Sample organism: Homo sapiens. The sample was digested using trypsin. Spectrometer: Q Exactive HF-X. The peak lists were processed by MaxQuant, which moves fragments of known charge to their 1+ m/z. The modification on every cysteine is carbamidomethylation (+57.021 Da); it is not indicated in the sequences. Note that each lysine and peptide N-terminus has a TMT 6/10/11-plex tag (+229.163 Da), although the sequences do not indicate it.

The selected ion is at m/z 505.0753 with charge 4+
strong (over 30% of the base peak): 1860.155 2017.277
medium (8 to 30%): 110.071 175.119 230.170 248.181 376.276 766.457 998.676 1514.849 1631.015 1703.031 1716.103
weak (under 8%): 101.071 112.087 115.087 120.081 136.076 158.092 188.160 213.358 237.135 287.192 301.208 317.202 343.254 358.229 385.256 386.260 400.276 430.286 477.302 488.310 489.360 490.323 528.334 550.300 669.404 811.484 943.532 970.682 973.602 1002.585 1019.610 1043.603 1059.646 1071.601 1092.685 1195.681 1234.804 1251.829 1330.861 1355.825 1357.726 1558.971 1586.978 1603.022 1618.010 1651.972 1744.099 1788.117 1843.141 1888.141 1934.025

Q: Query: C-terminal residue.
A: Arginine, i.e. R.

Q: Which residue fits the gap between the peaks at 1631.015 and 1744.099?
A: Gap 113.084: leucine or isoleucine (L/I), residue mass 113.084.

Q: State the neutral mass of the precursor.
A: First m/z − 1.00728, then × 4: 2016.272 Da.

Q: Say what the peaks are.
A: 101.071: Imm-Q, 112.087: Imm-R-NH3, 158.092: y1-NH3, 175.119: y1, 230.170: tag ion, 301.208: b1, 400.276: b2, 528.334: b3, 669.404: y6, 766.457: y7, 970.682: a5, 998.676: b5, 1002.585: y9-NH3, 1019.610: y9, 1234.804: b7-NH3, 1251.829: b7, 1330.861: b8-H2O, 1603.022: a11, 1618.010: y12, 1631.015: b11, 1716.103: a12, 1744.099: b12, 2017.277: precursor

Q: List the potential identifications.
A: AVQLKPRPPQGLVR
Match probability: 0.99

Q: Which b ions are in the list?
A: b1, b2, b3, b5, b7, b11 and b12.

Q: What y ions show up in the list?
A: y1, y6, y7, y9 and y12.